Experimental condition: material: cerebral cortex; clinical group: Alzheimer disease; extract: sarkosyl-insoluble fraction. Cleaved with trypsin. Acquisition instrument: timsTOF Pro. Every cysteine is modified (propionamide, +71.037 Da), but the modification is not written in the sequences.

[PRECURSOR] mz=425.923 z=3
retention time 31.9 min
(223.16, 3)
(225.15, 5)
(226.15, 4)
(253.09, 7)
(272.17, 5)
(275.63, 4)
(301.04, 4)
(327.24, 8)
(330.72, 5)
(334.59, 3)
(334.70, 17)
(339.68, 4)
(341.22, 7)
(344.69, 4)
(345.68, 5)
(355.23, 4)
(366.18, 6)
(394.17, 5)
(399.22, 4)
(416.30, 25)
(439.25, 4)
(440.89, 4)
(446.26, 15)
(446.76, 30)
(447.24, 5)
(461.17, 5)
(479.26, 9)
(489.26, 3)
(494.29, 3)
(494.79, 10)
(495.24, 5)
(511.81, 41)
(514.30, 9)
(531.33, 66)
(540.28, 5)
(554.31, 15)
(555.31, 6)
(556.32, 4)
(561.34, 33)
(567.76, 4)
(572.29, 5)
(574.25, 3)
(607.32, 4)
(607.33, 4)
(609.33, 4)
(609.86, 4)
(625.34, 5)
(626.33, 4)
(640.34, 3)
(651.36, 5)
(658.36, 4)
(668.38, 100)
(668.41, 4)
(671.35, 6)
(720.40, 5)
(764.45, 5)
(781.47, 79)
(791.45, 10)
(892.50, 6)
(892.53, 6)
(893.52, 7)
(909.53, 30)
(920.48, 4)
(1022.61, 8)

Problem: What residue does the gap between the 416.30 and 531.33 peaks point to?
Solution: It works out to 115.03, which fits aspartate (D) (residue mass 115.03).

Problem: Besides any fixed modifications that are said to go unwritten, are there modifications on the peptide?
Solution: No, none.

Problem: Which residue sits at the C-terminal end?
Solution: That is arginine (R).

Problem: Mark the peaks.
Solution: {"y5": 668.38, "y6": 781.47, "y4": 531.33, "y8++": 511.81, "y9++": 561.34, "y7": 909.53, "y7-NH3++": 446.76, "y3": 416.30, "y5++": 334.70, "y7-H2O++": 446.26, "internal-LHDL": 479.26, "y4-NH3": 514.30, "y8": 1022.61, "internal-HD": 253.09, "internal-LHD": 366.18, "y7-NH3": 892.50, "y6-NH3": 764.45, "y5-NH3": 651.36, "y10++": 609.86, "a3": 226.15}

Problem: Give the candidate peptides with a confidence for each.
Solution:
  GPVLQLHDLKR, confident, 99%